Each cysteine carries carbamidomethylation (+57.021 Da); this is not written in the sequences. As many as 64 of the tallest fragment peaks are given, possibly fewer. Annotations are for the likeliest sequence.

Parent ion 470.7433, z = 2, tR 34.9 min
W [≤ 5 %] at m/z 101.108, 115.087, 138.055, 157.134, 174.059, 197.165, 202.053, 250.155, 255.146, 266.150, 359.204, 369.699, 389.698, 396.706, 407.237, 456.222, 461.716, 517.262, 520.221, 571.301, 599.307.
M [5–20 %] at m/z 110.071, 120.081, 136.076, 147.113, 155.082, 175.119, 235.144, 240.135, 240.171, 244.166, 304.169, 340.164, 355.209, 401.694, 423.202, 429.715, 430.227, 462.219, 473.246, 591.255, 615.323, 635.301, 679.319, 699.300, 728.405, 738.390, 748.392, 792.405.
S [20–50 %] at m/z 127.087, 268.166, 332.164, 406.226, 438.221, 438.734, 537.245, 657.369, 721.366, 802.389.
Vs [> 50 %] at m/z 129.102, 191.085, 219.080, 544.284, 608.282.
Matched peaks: 175.119 [y1+ +R] | 699.300 [y5+] | 635.301 [y5-CH4SO+] | 355.209 [b3-H2O+] | 101.108 [a1+]
Call: KIMM[+15.9949]M[+15.9949]VR (confidence 40%) or KIM[+15.9949]MM[+15.9949]VR (confidence 30%) or KIM[+15.9949]M[+15.9949]MVR (confidence 20%)
The fragments leave the site open.
Probably mixed in: M[+15.9949]AIANTM[+15.9949]R (2+, m/z 470.22): 219.080 [b2+] | 332.164 [b3+] | 423.202 [y3+] | 537.245 [y4+] | 608.282 [y5+] | 721.366 [y6+] | 792.405 [y7+]

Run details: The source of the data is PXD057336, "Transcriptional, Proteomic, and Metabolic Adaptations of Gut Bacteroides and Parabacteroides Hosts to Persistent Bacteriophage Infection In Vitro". Digestion protease: trypsin. The fragmentation method was HCD, and the measurements were made on Orbitrap Exploris 480.